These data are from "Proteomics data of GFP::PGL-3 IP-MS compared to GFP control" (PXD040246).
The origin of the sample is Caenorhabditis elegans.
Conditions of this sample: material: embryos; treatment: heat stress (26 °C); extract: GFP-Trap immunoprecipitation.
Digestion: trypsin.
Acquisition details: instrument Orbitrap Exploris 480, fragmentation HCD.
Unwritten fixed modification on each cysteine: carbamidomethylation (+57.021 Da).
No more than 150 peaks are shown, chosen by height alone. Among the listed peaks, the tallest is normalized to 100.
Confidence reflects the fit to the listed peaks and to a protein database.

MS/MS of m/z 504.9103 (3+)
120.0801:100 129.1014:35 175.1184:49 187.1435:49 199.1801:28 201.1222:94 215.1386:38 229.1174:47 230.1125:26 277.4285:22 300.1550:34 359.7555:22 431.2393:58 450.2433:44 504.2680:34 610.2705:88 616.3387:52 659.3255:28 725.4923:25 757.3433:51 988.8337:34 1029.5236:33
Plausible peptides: {"TLIDSEPFCFQR": "confident"}
Mass error: +0.8 ppm | Explained intensity: 59% | Bond coverage: 6 of 11 | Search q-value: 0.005 | Precursor neutral mass: 1511.709 Da
Annotation:
120.08,imm F
175.12,y1
187.14,a2
201.12,int. ID-CO
215.14,b2
229.12,int. ID
450.24,y3
610.27,y4
659.33,b6
757.34,y5